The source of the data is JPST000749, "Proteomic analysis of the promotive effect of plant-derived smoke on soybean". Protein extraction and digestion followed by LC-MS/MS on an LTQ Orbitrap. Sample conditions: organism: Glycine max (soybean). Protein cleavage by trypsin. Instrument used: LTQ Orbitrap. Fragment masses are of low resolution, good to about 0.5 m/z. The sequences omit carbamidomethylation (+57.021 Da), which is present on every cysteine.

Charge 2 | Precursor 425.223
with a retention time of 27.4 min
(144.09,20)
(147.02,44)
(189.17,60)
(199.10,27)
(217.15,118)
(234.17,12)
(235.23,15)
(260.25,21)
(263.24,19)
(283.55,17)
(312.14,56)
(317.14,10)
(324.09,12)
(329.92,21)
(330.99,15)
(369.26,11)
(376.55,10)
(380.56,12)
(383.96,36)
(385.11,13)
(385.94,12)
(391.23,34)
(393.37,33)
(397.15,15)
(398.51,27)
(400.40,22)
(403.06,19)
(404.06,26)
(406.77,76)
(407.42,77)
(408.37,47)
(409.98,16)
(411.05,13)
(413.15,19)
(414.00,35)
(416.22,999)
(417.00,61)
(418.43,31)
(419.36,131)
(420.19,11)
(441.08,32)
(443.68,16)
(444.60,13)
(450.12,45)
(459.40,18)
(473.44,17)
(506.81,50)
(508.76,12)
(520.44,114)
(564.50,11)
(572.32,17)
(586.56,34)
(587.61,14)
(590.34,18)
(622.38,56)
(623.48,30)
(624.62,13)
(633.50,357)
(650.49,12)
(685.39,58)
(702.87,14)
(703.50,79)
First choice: DTLEMIK
Probability: 60%
Could also be: anything else [40%]
Measured neutral mass: 848.431 Da
Annotated peaks: 147.02 [y1]; 189.17 [a2]; 199.10 [b2-18]; 217.15 [b2]; 260.25 [y2]; 312.14 [b3-18]; 391.23 [y3]; 416.22 [parent-18^2+]; 520.44 [y4]; 633.50 [y5]; 685.39 [b6-18]; 703.50 [b6]